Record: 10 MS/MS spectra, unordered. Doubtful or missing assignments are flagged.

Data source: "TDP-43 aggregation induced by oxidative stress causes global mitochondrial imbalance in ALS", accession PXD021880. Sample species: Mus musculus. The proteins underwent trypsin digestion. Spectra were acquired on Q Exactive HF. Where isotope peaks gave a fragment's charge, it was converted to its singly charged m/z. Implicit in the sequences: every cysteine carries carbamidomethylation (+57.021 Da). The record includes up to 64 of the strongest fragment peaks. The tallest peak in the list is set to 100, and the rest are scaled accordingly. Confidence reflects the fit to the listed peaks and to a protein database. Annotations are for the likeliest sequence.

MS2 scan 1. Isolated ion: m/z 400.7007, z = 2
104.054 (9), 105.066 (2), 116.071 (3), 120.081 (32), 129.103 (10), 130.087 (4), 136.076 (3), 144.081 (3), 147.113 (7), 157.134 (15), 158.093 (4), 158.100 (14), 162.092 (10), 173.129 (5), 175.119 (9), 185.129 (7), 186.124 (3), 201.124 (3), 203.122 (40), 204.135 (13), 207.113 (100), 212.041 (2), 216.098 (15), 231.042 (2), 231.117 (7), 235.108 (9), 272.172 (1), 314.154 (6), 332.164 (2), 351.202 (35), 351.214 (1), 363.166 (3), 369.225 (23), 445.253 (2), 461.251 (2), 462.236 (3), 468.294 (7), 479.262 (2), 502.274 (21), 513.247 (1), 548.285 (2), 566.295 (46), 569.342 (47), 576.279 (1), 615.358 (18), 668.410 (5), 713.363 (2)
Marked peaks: y1 +K = 147.11, y2 +G = 204.14, y3 +F = 351.20, y4 +Q = 479.26, y5 +S = 566.30, y6 +F = 713.36, b2 +SF = 235.11, y1-H2O = 129.10, y1-NH3 = 130.09, y2-H2O = 186.12, y4-H2O = 461.25, y4-NH3 = 462.24, y5-H2O = 548.29, a2 = 207.11, SQ internal = 216.10, FSQ internal = 363.17, F immonium = 120.08
First choice: SFSQFGK (0.98)
Molecular formula: C37H53N9O11
Calculated mass: 799.3865 Da
Error: +0.5 ppm
Taxon: Mus musculus
Measured neutral mass: 799.387 Da
Order not fixed by the main ion series: none

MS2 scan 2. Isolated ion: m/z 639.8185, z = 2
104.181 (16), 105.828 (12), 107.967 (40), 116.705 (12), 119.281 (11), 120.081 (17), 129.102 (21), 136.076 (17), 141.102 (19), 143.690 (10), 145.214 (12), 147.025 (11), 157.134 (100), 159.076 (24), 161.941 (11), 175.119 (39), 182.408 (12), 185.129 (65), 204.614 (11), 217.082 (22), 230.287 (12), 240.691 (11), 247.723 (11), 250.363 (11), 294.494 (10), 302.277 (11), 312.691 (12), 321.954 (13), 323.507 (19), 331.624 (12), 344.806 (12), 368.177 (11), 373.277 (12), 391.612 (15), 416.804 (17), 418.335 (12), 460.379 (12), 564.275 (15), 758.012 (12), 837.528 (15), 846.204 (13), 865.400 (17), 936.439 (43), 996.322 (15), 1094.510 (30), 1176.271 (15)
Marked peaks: y1 +R = 175.12, y5 = 564.28, y8 +DSV = 865.40, y9 +A = 936.44, y11 +SA = 1094.51, b2 +AL = 185.13, a2 = 157.13
First choice: ALSAADSVTNSSR (0.80)
Measured neutral mass: 1277.622 Da

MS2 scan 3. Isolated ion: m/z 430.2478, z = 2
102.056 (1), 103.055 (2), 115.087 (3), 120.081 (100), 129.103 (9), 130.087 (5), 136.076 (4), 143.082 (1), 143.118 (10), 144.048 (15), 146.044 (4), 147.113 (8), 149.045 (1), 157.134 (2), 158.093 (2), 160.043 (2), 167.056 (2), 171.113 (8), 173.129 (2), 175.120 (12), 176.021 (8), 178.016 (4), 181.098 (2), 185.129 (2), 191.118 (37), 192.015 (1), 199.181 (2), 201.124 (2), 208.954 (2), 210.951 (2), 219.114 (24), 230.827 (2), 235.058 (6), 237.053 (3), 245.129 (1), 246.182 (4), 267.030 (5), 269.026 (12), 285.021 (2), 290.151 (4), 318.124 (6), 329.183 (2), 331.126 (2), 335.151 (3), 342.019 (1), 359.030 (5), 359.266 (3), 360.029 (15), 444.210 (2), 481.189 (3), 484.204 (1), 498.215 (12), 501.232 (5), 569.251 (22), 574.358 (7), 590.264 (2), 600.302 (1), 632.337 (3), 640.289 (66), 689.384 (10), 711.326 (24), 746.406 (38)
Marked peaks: y1 +K = 147.11, y2 +V = 246.18, y3 +L = 359.27, y5 +SQ = 574.36, y6 +D = 689.38, y7 +G = 746.41, b2 +LG = 171.11, b5 +DSQ = 501.23, y1-H2O = 129.10, y1-NH3 = 130.09, b5-NH3 = 484.20, a2 = 143.12
First choice: LGDSQLVK (0.90)
Molecular formula: C37H66N10O13
Calculated mass: 858.4811 Da
Error: -0.0 ppm
Taxon: Mus musculus
Measured neutral mass: 858.481 Da
Order not fixed by the main ion series: S4-Q5

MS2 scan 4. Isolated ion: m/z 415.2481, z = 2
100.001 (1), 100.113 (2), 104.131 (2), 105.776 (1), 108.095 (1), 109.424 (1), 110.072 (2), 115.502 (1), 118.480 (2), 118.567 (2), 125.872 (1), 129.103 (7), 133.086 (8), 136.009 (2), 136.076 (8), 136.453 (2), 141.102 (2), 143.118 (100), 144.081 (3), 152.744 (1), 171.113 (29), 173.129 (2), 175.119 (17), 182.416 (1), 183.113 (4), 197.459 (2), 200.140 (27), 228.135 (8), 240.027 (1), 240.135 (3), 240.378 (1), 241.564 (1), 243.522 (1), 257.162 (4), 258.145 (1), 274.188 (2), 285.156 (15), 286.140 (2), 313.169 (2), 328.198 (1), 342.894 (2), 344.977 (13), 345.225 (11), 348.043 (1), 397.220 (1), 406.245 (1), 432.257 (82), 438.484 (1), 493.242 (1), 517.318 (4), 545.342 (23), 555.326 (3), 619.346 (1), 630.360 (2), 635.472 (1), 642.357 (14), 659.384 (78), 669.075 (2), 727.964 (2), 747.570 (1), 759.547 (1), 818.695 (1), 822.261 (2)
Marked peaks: y1 +R = 175.12, y2 +V = 274.19, y3 +A = 345.23, y4 +S = 432.26, y5 +I = 545.34, y6 +N = 659.38, b2 +GL = 171.11, b3 +N = 285.16, y3-NH3 = 328.20, y6-NH3 = 642.36, a2 = 143.12, a3 = 257.16, p-H2O 2+ = 406.25, LN-CO internal = 200.14, LN internal = 228.14, SAV-H2O internal = 240.14, SAV internal = 258.15
First choice: GLNISAVR (0.95)
Molecular formula: C35H64N12O11
Calculated mass: 828.4818 Da
Error: -0.1 ppm
Taxon: Mus musculus
Measured neutral mass: 828.482 Da
Order not fixed by the main ion series: G1-L2

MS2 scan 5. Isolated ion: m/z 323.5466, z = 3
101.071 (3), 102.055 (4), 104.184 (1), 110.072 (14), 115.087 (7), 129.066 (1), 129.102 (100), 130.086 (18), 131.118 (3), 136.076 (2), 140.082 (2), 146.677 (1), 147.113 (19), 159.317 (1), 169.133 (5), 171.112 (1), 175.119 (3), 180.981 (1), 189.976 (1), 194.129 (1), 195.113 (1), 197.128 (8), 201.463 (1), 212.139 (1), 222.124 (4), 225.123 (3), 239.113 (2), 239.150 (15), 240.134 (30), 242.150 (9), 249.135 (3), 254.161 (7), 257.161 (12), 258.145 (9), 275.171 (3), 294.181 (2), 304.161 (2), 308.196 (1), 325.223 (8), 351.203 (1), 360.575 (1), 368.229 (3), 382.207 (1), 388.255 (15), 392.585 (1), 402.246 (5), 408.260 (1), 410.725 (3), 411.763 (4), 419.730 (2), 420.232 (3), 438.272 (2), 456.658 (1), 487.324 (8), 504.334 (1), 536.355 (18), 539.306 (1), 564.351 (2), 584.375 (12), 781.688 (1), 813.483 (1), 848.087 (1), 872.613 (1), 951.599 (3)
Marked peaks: y1 +K = 147.11, y2 +Q = 275.17, y3 +L = 388.26, y4 +V = 487.32, y5 +P = 584.38, b2 +KQ = 257.16, b7 2+ = 411.76, y1-H2O = 129.10, y1-NH3 = 130.09, y2-NH3 = 258.15, b2-H2O = 239.15, b2-NH3 = 240.13, b3-NH3 = 368.23, b5-NH3 = 564.35, KPV internal = 325.22, PVLQ internal = 438.27, Q immonium = 101.07
First choice: KQKPVLQK (0.98)
Molecular formula: C44H81N13O11
Calculated mass: 967.6179 Da
Error: +0.1 ppm
Taxon: Mus musculus
Measured neutral mass: 967.618 Da
Order not fixed by the main ion series: K1-Q2

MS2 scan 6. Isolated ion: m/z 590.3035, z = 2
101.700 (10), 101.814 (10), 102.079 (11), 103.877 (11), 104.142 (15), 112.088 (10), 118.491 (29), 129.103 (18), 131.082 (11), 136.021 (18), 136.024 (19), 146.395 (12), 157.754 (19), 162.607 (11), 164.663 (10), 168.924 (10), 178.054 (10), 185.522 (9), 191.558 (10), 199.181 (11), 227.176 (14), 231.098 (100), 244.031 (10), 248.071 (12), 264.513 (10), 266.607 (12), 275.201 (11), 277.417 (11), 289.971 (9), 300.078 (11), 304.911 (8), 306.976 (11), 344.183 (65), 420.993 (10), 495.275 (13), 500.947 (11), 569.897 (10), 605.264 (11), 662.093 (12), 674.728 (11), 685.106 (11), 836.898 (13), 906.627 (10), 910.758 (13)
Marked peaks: -
First choice: unknown
Measured neutral mass: 1178.592 Da

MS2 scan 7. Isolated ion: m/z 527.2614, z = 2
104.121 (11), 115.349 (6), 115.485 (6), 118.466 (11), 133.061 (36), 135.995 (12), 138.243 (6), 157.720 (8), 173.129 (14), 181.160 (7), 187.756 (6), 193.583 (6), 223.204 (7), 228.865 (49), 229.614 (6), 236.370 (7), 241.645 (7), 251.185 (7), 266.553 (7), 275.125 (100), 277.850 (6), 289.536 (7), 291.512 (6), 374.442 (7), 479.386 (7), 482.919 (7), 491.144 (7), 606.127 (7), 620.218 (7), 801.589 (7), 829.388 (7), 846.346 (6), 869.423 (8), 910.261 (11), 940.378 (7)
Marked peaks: -
First choice: no confident match
Measured neutral mass: 1052.508 Da

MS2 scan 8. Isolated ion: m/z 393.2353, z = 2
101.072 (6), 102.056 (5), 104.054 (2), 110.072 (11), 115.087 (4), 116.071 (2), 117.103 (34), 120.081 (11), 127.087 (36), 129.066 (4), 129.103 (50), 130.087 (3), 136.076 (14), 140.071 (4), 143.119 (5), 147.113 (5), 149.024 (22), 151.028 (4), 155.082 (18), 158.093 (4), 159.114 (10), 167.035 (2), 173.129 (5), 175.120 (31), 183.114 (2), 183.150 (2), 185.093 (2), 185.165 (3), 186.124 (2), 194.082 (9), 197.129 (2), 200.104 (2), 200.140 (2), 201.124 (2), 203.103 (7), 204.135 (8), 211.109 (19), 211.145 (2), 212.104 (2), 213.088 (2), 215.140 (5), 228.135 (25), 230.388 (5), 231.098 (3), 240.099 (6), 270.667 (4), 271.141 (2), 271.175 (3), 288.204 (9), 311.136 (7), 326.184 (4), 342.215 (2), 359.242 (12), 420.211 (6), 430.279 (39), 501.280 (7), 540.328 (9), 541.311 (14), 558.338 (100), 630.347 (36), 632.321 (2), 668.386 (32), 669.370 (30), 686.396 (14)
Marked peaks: y1 +R = 175.12, y2 +L = 288.20, y3 +A = 359.24, y4 +A = 430.28, y5 +Q = 558.34, y6 +Q = 686.40, b2 +VQ = 228.14, y1-NH3 = 158.09, y2-NH3 = 271.18, y3-NH3 = 342.22, y5-NH3 = 541.31, y6-NH3 = 669.37, b2-NH3 = 211.11, a2 = 200.14, QA internal = 200.10, QAA internal = 271.14, Q immonium = 101.07
First choice: VQQAALR (0.98)
Molecular formula: C33H60N12O10
Calculated mass: 784.4555 Da
Error: +0.6 ppm
Taxon: Mus musculus
Measured neutral mass: 784.456 Da
Order not fixed by the main ion series: none

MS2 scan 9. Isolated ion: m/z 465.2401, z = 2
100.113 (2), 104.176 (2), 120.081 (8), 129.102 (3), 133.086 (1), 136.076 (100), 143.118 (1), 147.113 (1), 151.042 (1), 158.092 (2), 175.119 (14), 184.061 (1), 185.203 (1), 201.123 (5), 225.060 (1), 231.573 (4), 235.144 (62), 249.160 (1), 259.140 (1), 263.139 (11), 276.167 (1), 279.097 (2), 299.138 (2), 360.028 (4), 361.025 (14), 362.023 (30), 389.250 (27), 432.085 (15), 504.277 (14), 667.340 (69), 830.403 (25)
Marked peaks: y1 +R = 175.12, y2 +T = 276.17, y3 +L = 389.25, y4 +D = 504.28, y5 +Y = 667.34, y6 +Y = 830.40, b2 +VY = 263.14, y1-NH3 = 158.09, y2-NH3 = 259.14, a2 = 235.14, YD internal = 279.10, Y immonium = 136.08
First choice: VYYDLTR (0.95)
Molecular formula: C43H64N10O13
Calculated mass: 928.4654 Da
Error: +0.2 ppm
Taxon: Mus musculus
Measured neutral mass: 928.466 Da
Order not fixed by the main ion series: none

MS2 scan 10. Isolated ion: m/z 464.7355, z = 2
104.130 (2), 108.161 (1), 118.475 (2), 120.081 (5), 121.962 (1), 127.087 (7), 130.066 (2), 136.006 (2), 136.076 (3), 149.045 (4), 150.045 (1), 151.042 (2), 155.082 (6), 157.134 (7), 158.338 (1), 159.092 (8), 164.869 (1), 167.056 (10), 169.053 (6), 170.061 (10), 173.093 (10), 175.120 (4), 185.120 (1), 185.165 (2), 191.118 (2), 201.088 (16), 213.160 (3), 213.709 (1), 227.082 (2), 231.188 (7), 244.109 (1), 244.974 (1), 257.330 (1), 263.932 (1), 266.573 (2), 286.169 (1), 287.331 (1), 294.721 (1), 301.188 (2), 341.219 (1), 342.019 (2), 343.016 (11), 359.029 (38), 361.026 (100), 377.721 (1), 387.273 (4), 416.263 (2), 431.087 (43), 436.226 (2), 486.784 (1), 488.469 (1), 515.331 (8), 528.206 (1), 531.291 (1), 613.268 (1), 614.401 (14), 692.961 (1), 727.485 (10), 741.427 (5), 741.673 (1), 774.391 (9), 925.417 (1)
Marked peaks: y1 +R = 175.12, y3 +LQ = 416.26, y4 +D = 531.29, y6 +GW = 774.39, y7 2+ +P = 436.23, b2 +GP = 155.08, a2 = 127.09, W immonium = 159.09
First choice: GPGWDLQR (0.60)
Measured neutral mass: 927.456 Da